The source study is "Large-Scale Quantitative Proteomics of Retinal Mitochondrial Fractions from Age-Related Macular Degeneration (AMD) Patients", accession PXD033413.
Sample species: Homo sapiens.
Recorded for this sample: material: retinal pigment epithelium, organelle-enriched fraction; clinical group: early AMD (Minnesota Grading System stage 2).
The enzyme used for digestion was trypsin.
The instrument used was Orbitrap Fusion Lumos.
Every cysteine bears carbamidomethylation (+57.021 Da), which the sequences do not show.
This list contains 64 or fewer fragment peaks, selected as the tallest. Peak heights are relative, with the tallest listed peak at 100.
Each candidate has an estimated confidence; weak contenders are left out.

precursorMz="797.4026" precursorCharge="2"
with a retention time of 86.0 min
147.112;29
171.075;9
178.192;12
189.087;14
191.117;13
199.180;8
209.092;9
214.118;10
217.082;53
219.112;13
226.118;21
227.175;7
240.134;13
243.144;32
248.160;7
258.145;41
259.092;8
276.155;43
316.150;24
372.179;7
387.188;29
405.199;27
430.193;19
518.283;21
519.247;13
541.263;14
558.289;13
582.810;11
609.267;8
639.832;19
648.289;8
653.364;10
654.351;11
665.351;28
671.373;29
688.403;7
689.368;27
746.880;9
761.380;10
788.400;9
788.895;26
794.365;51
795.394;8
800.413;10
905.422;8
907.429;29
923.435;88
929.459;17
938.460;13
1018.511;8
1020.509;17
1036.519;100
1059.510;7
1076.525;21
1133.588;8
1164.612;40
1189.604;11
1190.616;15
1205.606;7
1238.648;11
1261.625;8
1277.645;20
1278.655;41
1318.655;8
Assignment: TDVNKIEEFLEEK
Estimated probability: 0.99
Not ruled out: none found
Cleavages seen: 12 of 12; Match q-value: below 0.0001; Source protein: Chloride intracellular channel protein 6 (CLIC6, Q96NY7); Protein positions: 538-550; Measured neutral mass: 1592.791 Da; Order not shown by the fragments: none
Peak identities: y8 (1036.519) | y7 (923.435) | b2 (217.082) | y2 (276.155) | y10 (1278.655) | y2-H2O (258.145) | y9 (1164.612) | int NK (243.144) | y3-H2O (387.188) | y1 (147.112) | b6 (671.373) | y5 (665.351) | y3 (405.199) | y11(2+) (689.368) | precursor-NH3(2+) (788.895) | b3 (316.150) | b9 (1076.525) | y4 (518.283) | b4 (430.193) | y10(2+) (639.832) | b8 (929.459) | b5-NH3 (541.263) | a2 (189.087) | b5 (558.289) | int IEEF (519.247) | b10 (1189.604) | y9(2+) (582.810) | b6-NH3 (654.351) | b6-H2O (653.364) | b7 (800.413) | int VN (214.118) | y12(2+) (746.880) | precursor-H2O(2+) (788.400) | b11 (1318.655) | y7-H2O (905.422) | y8-H2O (1018.511) | int EE (259.092) | y10-NH3 (1261.625) | int IEE (372.179)
Apparently also in the isolation window: AFVSGLLIGQCSSQK/2 at m/z 797.91, with b2 (219.112) | y5 (609.267) | b7 (688.403) | y8 (907.429) | y9 (1020.509) | y11 (1190.616) | y12 (1277.645)